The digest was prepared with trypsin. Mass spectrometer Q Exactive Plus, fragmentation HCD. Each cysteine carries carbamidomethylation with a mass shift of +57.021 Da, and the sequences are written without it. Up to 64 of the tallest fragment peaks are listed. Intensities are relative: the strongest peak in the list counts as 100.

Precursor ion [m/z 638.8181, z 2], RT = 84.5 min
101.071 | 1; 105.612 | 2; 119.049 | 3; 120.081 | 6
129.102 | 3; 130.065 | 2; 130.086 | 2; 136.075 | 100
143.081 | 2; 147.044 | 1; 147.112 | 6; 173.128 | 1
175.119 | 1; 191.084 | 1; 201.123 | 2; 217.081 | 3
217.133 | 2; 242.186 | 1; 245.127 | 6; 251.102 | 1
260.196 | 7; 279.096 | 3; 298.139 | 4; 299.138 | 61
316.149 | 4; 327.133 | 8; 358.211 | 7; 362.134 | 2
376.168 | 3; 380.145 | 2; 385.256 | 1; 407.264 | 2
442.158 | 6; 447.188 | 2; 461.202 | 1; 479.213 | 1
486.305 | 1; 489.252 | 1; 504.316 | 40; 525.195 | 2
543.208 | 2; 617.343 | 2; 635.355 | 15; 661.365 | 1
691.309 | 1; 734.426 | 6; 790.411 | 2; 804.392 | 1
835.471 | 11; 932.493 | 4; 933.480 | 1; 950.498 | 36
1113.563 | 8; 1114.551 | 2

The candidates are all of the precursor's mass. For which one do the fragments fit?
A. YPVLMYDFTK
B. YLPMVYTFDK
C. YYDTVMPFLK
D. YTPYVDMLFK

The answer is C, YYDTVMPFLK.

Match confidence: almost certain
Annotation:
120.081 → imm. F
129.102 → y1-18
130.086 → y1-17
136.075 → imm. Y
147.112 → y1
173.128 → int(TV-28)
201.123 → int(TV)
217.081 → int(DT)
217.133 → int(PF-28)
242.186 → y2-18
245.127 → int(PF)
251.102 → int(YD-28)
260.196 → y2
279.096 → int(YD)
298.139 → int(DTV-18)
299.138 → a2
316.149 → int(DTV)
327.133 → b2
358.211 → int(PFL)
362.134 → int(YDT-18)
376.168 → int(MPF)
380.145 → int(YDT)
407.264 → y3
442.158 → b3
447.188 → int(DTVM)
479.213 → int(YDTV)
486.305 → y4-18
489.252 → int(MPFL)
504.316 → y4
525.195 → b4-18
543.208 → b4
635.355 → y5
734.426 → y6
835.471 → y7
932.493 → y8-18
933.480 → y8-17
950.498 → y8
1113.563 → y9